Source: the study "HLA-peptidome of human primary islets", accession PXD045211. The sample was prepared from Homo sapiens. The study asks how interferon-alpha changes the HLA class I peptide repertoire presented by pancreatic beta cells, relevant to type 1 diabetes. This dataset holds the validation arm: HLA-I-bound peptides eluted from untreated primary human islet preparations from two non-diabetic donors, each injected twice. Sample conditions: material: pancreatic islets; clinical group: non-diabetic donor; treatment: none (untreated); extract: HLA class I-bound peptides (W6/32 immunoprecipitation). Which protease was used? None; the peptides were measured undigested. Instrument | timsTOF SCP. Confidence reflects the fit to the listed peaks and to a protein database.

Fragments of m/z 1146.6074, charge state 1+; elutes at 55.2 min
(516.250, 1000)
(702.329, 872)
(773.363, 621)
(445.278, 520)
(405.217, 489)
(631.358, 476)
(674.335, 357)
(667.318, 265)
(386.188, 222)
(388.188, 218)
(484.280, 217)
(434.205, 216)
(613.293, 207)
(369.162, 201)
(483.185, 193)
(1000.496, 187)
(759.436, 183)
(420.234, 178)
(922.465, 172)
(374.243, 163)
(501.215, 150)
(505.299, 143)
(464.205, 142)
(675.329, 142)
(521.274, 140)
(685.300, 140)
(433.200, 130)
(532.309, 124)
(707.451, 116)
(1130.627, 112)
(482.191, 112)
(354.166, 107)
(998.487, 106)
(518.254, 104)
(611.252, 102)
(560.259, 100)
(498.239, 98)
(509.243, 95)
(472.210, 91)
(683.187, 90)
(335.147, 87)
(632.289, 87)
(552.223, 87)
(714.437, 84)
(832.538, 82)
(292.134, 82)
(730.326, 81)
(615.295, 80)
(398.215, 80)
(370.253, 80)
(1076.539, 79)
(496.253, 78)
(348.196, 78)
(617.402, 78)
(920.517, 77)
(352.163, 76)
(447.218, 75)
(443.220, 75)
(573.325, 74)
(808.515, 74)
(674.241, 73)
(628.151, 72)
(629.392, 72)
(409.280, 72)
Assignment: (pyro)-QLYQWAQVK
Confidence: 0.99
Competing matches: -
Chemical formula: C55H79N13O14
Monoisotopic mass: 1145.5869 Da
Matched intensity: 50%
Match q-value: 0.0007
Species: Homo sapiens
Precursor neutral mass: 1145.600 Da
Stretches of unproven order: Q1-Y3, Q7-V8
Matched peaks:
| m/z | ion |
|---|---|
| 516.250 | b4 |
| 702.329 | b5 |
| 773.363 | b6 |
| 445.278 | y4 |
| 405.217 | internal-LYQ |
| 631.358 | y5 |
| 674.335 | a5 |
| 386.188 | internal-QWA |
| 388.188 | b3 |
| 1000.496 | b8 |
| 374.243 | y3 |
| 675.329 | a5+i |
| 685.300 | b5-NH3 |
| 498.239 | b4-H2O |
| 292.134 | internal-YQ |